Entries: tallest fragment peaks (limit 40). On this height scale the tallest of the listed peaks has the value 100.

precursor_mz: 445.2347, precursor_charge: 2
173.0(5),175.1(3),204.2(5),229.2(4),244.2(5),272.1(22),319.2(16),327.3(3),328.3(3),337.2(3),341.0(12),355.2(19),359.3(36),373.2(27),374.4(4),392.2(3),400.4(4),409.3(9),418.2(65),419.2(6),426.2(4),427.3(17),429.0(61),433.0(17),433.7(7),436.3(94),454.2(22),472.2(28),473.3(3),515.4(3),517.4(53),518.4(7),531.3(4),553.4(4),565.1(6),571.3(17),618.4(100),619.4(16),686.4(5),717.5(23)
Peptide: GDVTVVDGK
Chance of being right: 0.99
PTMs: none
Share of listed intensity explained: 78%
Protein's organism: Clostridioides difficile
Stretches of unproven order: G1-D2, G8-K9
Fragment annotation: 173.0 b(2); 204.2 y(2); 244.2 a(3); 272.1 b(3); 319.2 y(3); 355.2 b(4)-H2O; 359.3 y(7)²⁺; 373.2 b(4); 374.4 b(4) 13C; 418.2 y(4); 419.2 y(4) 13C; 436.3 precursor-H2O²⁺; 454.2 b(5)-H2O; 472.2 b(5); 473.3 b(5) 13C; 517.4 y(5); 518.4 y(5) 13C; 553.4 b(6)-H2O; 571.3 b(6); 618.4 y(6); 619.4 y(6) 13C; 686.4 b(7); 717.5 y(7)

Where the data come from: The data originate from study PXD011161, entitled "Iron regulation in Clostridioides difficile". Sample organism: Clostridioides difficile 050-P50-2011. Recorded for this sample: material: cells (cytoplasmic proteome); genotype: wild type; treatment: low iron; dose: 0.2 µM iron; time: exponential growth phase; medium: Clostridium difficile minimal medium (CDMM). Protease for the digest: trypsin. The instrument in this experiment was LTQ Orbitrap Elite; ions were fragmented by CID. Expect fragment mass errors of up to 0.5 m/z.